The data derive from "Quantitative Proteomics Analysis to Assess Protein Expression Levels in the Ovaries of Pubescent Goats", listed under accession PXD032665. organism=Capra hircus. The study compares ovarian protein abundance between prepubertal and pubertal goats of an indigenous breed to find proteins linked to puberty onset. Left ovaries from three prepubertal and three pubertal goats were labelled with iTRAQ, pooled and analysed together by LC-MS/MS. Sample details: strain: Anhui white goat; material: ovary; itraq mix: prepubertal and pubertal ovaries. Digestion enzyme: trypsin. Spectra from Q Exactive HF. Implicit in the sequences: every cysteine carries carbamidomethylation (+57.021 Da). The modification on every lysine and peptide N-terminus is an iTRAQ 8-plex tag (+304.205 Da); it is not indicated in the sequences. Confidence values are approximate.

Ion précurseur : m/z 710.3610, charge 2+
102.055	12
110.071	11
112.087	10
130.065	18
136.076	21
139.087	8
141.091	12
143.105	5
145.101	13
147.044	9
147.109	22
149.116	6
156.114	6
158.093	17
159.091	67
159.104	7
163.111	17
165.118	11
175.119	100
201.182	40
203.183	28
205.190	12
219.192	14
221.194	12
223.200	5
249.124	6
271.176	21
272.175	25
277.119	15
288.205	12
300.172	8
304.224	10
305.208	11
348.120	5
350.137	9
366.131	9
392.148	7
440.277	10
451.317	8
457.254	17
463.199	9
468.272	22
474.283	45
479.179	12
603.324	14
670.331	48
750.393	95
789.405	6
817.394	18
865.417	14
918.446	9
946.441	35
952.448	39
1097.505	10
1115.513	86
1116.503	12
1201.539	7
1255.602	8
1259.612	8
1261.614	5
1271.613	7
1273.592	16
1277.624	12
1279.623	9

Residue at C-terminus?
That is arginine (R).

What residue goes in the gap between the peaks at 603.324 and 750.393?
A residue mass of 147.068, that of phenylalanine (F), matches the observed gap of 147.069.

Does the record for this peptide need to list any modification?
No, none to report.

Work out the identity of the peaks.
- 102.055: immonium E
- 112.087: immonium R-NH3
- 136.076: immonium Y
- 158.093: y1-NH3
- 159.091: immonium W
- 175.119: y1
- 249.124: int. FE-CO
- 271.176: y2-NH3
- 272.175: int. WL-CO
- 277.119: int. FE
- 288.205: y2
- 300.172: int. WL
- 440.277: a1
- 457.254: y3-NH3
- 463.199: int. FEW
- 468.272: b1
- 474.283: y3
- 479.179: int. SDFE
- 603.324: y4
- 670.331: b3
- 750.393: y5
- 789.405: a4
- 817.394: b4
- 865.417: y6
- 918.446: a5
- 946.441: b5
- 952.448: y7

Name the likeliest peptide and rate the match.
YSDFEWLR (99%)

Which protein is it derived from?
Sorting nexin-3 (SNX3, A0A452DPL6), residues 71 to 78.

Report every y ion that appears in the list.
y1, y2, y3, y4, y5, y6 and y7.

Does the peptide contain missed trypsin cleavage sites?
No, none.

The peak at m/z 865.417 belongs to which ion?
m/z 865.417 is labelled y6, which refers to the last 6 residues (DFEWLR), charge 1+.